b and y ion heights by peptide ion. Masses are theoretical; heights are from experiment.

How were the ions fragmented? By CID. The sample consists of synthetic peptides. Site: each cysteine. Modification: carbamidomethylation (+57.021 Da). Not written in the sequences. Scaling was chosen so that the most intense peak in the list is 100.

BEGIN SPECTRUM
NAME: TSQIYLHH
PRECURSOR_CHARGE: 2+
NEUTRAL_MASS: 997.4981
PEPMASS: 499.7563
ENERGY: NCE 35
| mz | Int. | Annotation |
| :--- | :--- | :--- |
| 156.0768 | 27 | y1 |
| 189.0870 | 8 | b2 |
| 285.1452 | 3 | y4²⁺ |
| 293.1357 | 11 | y2 |
| 317.1456 | 19 | b3 |
| 341.6872 | 2 | y5²⁺ |
| 406.2197 | 73 | y3 |
| 422.2216 | 2 | b7²⁺ |
| 430.2296 | 22 | b4 |
| 449.2325 | 35 | y7²⁺ |
| 569.2831 | 100 | y4 |
| 593.2930 | 8 | b5 |
| 682.3671 | 70 | y5 |
| 706.3770 | 4 | b6 |
| 810.4257 | 23 | y6 |
| 843.4359 | 27 | b7 |
| 897.4577 | 2 | y7 |
END SPECTRUM

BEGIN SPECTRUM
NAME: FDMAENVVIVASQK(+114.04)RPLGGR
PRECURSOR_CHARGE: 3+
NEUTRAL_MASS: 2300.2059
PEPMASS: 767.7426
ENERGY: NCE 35
| mz | Int. | Annotation |
| :--- | :--- | :--- |
| 263.1026 | 14 | b2 |
| 289.1619 | 1 | y3 |
| 328.2036 | 1 | y6²⁺ |
| 394.1431 | 9 | b3 |
| 402.2459 | 2 | y4 |
| 449.2725 | 3 | y7²⁺ |
| 465.1802 | 8 | b4 |
| 499.2987 | 4 | y5 |
| 513.3018 | 6 | y8²⁺ |
| 556.8178 | 18 | y9²⁺ |
| 592.3364 | 20 | y10²⁺ |
| 594.2228 | 16 | b5 |
| 641.8705 | 32 | y11²⁺ |
| 655.3998 | 7 | y6 |
| 698.4126 | 54 | y12²⁺ |
| 708.2657 | 10 | b6 |
| 747.9468 | 87 | y13²⁺ |
| 797.4810 | 41 | y14²⁺ |
| 807.3342 | 14 | b7 |
| 823.9140 | 6 | b14²⁺ |
| 854.5024 | 97 | y15²⁺ |
| 897.5377 | 4 | y7 |
| 901.9645 | 4 | b15²⁺ |
| 906.4026 | 12 | b8 |
| 919.0237 | 100 | y16²⁺ |
| 950.4909 | 3 | b16²⁺ |
| 954.5423 | 95 | y17²⁺ |
| 1007.0330 | 4 | b17²⁺ |
| 1025.5963 | 4 | y8 |
| 1035.5437 | 2 | b18²⁺ |
| 1064.0544 | 3 | b19²⁺ |
| 1077.5760 | 38 | y19²⁺ |
| 1118.5551 | 2 | b10 |
| 1189.5922 | 2 | b11 |
| 1276.6241 | 2 | b12 |
END SPECTRUM

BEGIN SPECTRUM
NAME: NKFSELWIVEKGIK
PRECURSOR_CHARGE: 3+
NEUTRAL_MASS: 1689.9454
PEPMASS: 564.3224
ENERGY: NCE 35
| mz | Int. | Annotation |
| :--- | :--- | :--- |
| 159.1128 | 2 | y3²⁺ |
| 223.1603 | 4 | y4²⁺ |
| 243.1452 | 4 | b2 |
| 260.1969 | 4 | y2 |
| 317.2183 | 14 | y3 |
| 337.2158 | 21 | y6²⁺ |
| 360.1898 | 4 | b6²⁺ |
| 390.2136 | 18 | b3 |
| 393.7578 | 21 | y7²⁺ |
| 445.3133 | 27 | y4 |
| 453.2294 | 8 | b7²⁺ |
| 477.2456 | 7 | b4 |
| 486.7975 | 80 | y8²⁺ |
| 509.7715 | 12 | b8²⁺ |
| 543.3395 | 18 | y9²⁺ |
| 574.3559 | 86 | y5 |
| 606.2882 | 9 | b5 |
| 607.8608 | 9 | y10²⁺ |
| 623.8270 | 2 | b10²⁺ |
| 651.3768 | 72 | y11²⁺ |
| 673.4243 | 100 | y6 |
| 687.8745 | 2 | b11²⁺ |
| 716.3852 | 17 | b12²⁺ |
| 719.3723 | 44 | b6 |
| 724.9110 | 41 | y12²⁺ |
| 772.9272 | 13 | b13²⁺ |
| 786.5084 | 46 | y7 |
| 788.9585 | 63 | y13²⁺ |
| 905.4516 | 47 | b7 |
| 972.5877 | 9 | y8 |
| 1018.5356 | 13 | b8 |
| 1117.6040 | 2 | b9 |
| 1246.6466 | 3 | b10 |
END SPECTRUM

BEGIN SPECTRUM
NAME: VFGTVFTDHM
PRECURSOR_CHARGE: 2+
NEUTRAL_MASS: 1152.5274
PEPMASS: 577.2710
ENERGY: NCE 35
| mz | Int. | Annotation |
| :--- | :--- | :--- |
| 247.1441 | 22 | b2 |
| 287.1172 | 2 | y2 |
| 304.1656 | 4 | b3 |
| 402.1442 | 4 | y3 |
| 405.2133 | 11 | b4 |
| 454.2025 | 2 | y8²⁺ |
| 502.7455 | 1 | b9²⁺ |
| 503.1919 | 24 | y4 |
| 504.2816 | 21 | b5 |
| 527.7368 | 17 | y9²⁺ |
| 650.2603 | 64 | y5 |
| 651.3501 | 21 | b6 |
| 749.3287 | 29 | y6 |
| 752.3978 | 1 | b7 |
| 850.3763 | 9 | y7 |
| 867.4247 | 1 | b8 |
| 907.3978 | 100 | y8 |
| 1004.4836 | 3 | b9 |
| 1054.4662 | 7 | y9 |
END SPECTRUM